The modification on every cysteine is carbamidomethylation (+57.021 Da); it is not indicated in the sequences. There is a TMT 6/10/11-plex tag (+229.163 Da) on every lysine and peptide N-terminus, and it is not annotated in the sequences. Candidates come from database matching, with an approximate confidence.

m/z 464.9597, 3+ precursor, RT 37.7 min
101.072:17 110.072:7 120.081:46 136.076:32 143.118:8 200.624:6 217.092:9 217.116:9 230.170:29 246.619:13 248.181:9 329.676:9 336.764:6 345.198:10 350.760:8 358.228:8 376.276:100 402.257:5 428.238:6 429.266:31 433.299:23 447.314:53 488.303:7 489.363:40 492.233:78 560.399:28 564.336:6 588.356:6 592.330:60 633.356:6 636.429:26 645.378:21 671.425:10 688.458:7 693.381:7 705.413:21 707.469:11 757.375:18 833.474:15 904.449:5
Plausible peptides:
#1 QAYIQLAK, very strong
Chemical formula: C59[13C]8H111N13[15N]2O16 | Calculated mass: 1391.8542 Da | Error: +2.2 ppm | Protein: Transcription factor A, mitochondrial (Tfam, Q91ZW1) | Taxon: Rattus norvegicus | Precursor neutral mass: 1391.857 Da | Order not shown by the fragments: none
Peak annotations:
- 376.276: y1
- 447.314: y2
- 560.399: y3
- 688.458: y4
- 358.228: b1
- 429.266: b2
- 592.330: b3
- 705.413: b4
- 833.474: b5
- 671.425: y4-NH3
- 564.336: a3
- 101.072: imm Q
- 136.076: imm Y
- 230.170: tag ion
Further peaks fit a co-eluting peptide: DM[+15.9949]PPAFIK [z=3] - y2 489.363, b2 492.233, y3 636.429, y4 707.469, b5 757.375, b6 904.449

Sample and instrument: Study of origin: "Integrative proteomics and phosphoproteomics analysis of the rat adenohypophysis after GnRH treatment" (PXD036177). The sample material stems from Rattus norvegicus. Conditions of this sample: material: adenohypophysis; multiplexed conditions: negative control and GnRH (gonadorelin) treated. Proteins were cut into peptides with trypsin. MS instrument: Q Exactive HF | fragmentation: HCD.